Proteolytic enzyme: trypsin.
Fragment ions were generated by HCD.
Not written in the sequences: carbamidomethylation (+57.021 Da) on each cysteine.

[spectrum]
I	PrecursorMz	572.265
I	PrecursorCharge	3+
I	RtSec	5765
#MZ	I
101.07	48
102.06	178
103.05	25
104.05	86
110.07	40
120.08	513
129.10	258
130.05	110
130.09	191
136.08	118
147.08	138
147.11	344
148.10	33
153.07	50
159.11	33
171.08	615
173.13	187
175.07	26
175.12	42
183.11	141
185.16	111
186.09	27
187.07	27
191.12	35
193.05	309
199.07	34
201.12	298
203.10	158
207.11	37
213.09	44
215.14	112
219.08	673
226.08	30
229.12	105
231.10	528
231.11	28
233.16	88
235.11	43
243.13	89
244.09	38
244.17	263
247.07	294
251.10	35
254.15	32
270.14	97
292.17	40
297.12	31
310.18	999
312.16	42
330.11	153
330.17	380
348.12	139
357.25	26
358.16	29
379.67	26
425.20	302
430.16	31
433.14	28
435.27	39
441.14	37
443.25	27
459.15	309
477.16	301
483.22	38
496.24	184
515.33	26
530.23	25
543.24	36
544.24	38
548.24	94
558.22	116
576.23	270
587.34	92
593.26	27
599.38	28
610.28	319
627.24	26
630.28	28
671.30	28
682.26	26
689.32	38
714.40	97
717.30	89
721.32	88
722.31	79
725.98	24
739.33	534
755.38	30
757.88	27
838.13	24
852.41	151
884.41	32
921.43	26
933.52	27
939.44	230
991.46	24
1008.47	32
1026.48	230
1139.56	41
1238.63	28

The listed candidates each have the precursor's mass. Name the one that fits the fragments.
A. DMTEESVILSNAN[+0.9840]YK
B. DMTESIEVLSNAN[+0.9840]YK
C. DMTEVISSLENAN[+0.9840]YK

C, that is, DMTEVISSLENAN[+0.9840]YK. The b and y ion matches total 9 for A, 9 for B and 16 for C.

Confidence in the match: 99%
Annotated peaks: 102.06 imm(E); 104.05 imm(M); 129.10 y1-H2O+; 130.09 y1-NH3+; 136.08 imm(Y); 147.08 y2-NH3++; 147.11 y1+; 173.13 internal IS-CO; 175.07 internal SS; 183.11 internal IS-H2O; 186.09 internal NA; 187.07 internal AN[+0.9840]; 201.12 internal IS; 203.10 internal TE-CO; 213.09 internal TE-H2O; 215.14 internal LE-CO; 219.08 a2+; 226.08 internal EN-H2O; 229.12 internal EV; 231.10 internal TE; 243.13 internal LE; 244.09 internal EN; 247.07 b2+; 292.17 y2-H2O+; 310.18 y2+; 312.16 internal TEV-H2O; 330.11 b3-H2O+; 330.17 internal TEV; 348.12 b3+; 425.20 y3+; 430.16 internal ENAN[+0.9840]; 443.25 internal TEVI; 459.15 b4-H2O+; 477.16 b4+; 496.24 y4+; 548.24 a5+; 558.22 b5-H2O+; 576.23 b5+; 593.26 y5-NH3+; 610.28 y5+; 671.30 b6-H2O+; 689.32 b6+; 721.32 y6-H2O+; 722.31 y6-NH3+; 739.33 y6+; 852.41 y7+; 921.43 y8-H2O+; 939.44 y8+; 1008.47 y9-H2O+; 1026.48 y9+; 1139.56 y10+; 1238.63 y11+